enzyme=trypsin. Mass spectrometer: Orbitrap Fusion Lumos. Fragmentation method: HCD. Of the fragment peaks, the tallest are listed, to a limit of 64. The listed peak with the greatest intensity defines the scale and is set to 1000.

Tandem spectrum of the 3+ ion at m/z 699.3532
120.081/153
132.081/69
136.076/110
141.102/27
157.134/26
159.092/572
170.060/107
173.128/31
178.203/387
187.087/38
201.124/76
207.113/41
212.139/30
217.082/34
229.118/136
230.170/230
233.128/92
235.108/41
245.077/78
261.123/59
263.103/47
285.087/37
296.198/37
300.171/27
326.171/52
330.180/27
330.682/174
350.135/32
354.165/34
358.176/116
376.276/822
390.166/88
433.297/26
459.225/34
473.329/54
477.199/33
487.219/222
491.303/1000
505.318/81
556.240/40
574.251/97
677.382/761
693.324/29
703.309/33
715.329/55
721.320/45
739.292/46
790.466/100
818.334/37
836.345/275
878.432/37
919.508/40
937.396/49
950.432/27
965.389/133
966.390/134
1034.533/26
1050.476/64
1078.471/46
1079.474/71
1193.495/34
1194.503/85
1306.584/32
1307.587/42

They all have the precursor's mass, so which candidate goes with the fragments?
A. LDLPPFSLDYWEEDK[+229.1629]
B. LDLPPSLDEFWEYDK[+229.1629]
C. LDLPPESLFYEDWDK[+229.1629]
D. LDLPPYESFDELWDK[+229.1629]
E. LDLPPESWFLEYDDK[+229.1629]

D: LDLPPYESFDELWDK[+229.1629].

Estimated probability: 99%
Interpreted peaks: y2 at 491.30 | y1 at 376.28 | y3 at 677.38 | Imm-W at 159.09 | whole tag at 230.17 | int. PPYE at 487.22 | y3-NH3^2 at 330.68 | Imm-F at 120.08 | b2 at 229.12 | int. PPY at 358.18 | Imm-Y at 136.08 | y4 at 790.47 | int. PPYES at 574.25 | int. PY-CO at 233.13 | int. PYE at 390.17 | int. DE at 245.08 | a2 at 201.12 | int. PY at 261.12 | int. DLP at 326.17 | int. FD at 263.10 | int. PYESFD at 739.29 | int. PPYESF at 721.32 | b11 13C at 1307.59 | int. SF at 235.11 | int. SF-CO at 207.11 | y5 at 919.51 | int. ES at 217.08 | int. PYES at 477.20 | int. SFD at 350.14 | b11 at 1306.58 | int. LW at 300.17 | y6 at 1034.53